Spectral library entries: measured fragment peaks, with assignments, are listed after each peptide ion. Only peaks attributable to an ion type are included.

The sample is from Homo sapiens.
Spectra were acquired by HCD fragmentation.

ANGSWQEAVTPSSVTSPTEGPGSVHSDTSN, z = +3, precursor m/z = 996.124
133.062 | 18 y1 / 199.109 | 15 internal TP / 220.094 | 17 y2 / 644.282 | 17 b6 / 660.256 | 39 y6
684.296 | 14 y14-NH3^2+ / 692.806 | 75 y14^2+ / 736.322 | 23 y15^2+ / 759.329 | 16 y7 / 773.325 | 23 b7
827.344 | 13 b8-NH3 / 844.364 | 19 b8 / 925.423 | 25 b9-H2O / 926.414 | 41 b9-NH3 / 943.432 | 65 b9
963.428 | 15 y20-NH3^2+ / 971.938 | 39 y20^2+ / 1000.442 | 53 y10 / 1022.466 | 33 y21^2+ / 1022.967 | 46 y21^2+ M+1
1026.469 | 35 b10-H2O / 1044.483 | 53 b10 / 1057.461 | 84 y11 / 1186.505 | 16 y12 / 1287.557 | 14 y13
1367.579 | 19 y14-NH3 / 1384.605 | 100 y14 / 1471.640 | 41 y15 / 1572.685 | 32 y16
P(correct): 0.99

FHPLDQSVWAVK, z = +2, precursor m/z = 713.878
110.072 | 15 imm(H) / 120.081 | 4 imm(F) / 129.102 | 3 y1-H2O / 130.086 | 3 y1-NH3 / 147.113 | 5 y1
159.092 | 5 imm(W) / 183.149 | 4 internal PL-CO / 211.144 | 3 internal PL / 246.181 | 3 y2 / 257.140 | 25 a2
285.135 | 100 b2 / 317.218 | 3 y3 / 326.172 | 7 internal PLD / 454.230 | 7 internal PLDQ / 503.299 | 11 y4
571.817 | 8 y10^2+ / 631.341 | 3 y11-H2O^2+ / 640.335 | 9 internal PLDQSV / 689.396 | 3 y6 / 817.461 | 6 y7
924.458 | 4 b8 / 932.479 | 8 y8 / 1045.570 | 3 y9 / 1142.622 | 75 y10 / 1181.577 | 2 b10
P(correct): 0.99

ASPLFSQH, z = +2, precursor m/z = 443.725
110.072 | 2 imm(H) / 131.082 | 6 a2 / 156.077 | 7 y1 / 159.077 | 8 b2 / 183.150 | 10 internal PL-CO
211.145 | 10 internal PL / 238.119 | 2 b3-H2O / 256.130 | 1 b3 / 267.109 | 1 y2-NH3 / 355.686 | 2 y6-H2O^2+
356.181 | 1 y6-NH3^2+ / 358.213 | 1 internal PLF / 364.691 | 100 y6^2+ / 371.169 | 5 y3 / 408.207 | 4 y7^2+
434.721 | 3 prec-H2O^2+ / 500.224 | 1 y4-H2O / 518.238 | 23 y4 / 573.302 | 2 internal PLFSQ / 631.323 | 9 y5
728.374 | 17 y6
P(correct): 0.99

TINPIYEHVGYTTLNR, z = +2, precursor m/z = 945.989
110.072 | 5 imm(H) / 175.120 | 6 y1 / 183.150 | 22 internal PI-CO / 187.145 | 52 a2 / 211.145 | 13 internal PI
212.103 | 5 internal NP / 215.140 | 13 b2 / 325.188 | 20 internal INP / 329.183 | 18 b3 / 374.208 | 13 internal PIY
426.235 | 6 b4 / 430.173 | 14 internal YEH / 530.785 | 11 y9^2+ / 604.343 | 17 y5 / 640.314 | 14 internal PIYEH
739.382 | 5 internal PIYEHV / 767.406 | 15 y6 / 781.905 | 29 y13^2+ / 824.430 | 100 y7 / 838.926 | 9 y14^2+
923.495 | 54 y8 / 968.495 | 6 b8 / 1060.555 | 68 y9 / 1189.595 | 38 y10 / 1352.660 | 40 y11
1465.757 | 6 y12 / 1562.794 | 17 y13
P(correct): 0.99

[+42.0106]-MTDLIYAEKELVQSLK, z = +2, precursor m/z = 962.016
129.103 | 14 y1-H2O / 130.087 | 5 y1-NH3 / 136.076 | 6 imm(Y) / 146.064 | 19 a1 / 147.114 | 13 y1
174.059 | 50 b1 / 199.073 | 12 internal TD-H2O / 217.083 | 36 internal TD / 257.096 | 13 b2-H2O / 260.198 | 4 y2
275.108 | 5 b2 / 330.168 | 16 internal TDL / 347.232 | 13 y3 / 372.124 | 96 b3-H2O / 390.135 | 100 b3
457.281 | 5 y4-H2O / 458.265 | 13 y4-NH3 / 475.226 | 23 a4 / 475.286 | 5 y4 / 503.220 | 82 b4
574.360 | 12 y5 / 616.307 | 24 b5 / 687.444 | 10 y6 / 779.367 | 5 b6 / 816.488 | 14 y7
944.578 | 12 y8 / 1073.630 | 11 y9 / 1144.658 | 16 y10
P(correct): 0.99